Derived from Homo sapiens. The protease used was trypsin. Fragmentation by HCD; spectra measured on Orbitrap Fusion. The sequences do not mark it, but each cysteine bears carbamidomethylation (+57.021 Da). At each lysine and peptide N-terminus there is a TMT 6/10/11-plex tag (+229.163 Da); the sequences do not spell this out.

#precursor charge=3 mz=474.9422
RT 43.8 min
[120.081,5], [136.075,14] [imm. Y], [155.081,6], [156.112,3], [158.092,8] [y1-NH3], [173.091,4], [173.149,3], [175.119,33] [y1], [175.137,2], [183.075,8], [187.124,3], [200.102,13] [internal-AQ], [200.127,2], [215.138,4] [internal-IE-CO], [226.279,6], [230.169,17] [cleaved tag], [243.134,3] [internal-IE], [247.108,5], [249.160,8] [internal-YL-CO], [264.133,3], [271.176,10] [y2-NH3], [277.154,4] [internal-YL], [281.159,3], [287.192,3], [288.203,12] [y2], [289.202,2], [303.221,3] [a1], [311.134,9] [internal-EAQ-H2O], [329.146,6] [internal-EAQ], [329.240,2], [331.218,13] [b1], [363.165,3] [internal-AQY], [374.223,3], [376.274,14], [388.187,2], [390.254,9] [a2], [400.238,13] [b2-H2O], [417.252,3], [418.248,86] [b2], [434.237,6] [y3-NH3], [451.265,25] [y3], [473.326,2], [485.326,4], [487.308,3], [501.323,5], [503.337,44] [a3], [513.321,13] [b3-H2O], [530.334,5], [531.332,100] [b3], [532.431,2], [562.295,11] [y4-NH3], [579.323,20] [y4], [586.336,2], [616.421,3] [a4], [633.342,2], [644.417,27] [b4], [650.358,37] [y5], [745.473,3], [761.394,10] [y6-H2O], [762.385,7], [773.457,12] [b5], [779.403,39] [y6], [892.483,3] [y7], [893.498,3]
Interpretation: TSIIEAQYLR (99%)
Mods: only the fixed ones; Calculated mass: 1421.8081 Da; Cleavages seen: 9 of 9; Taxon: Homo sapiens; Order taken from the database: none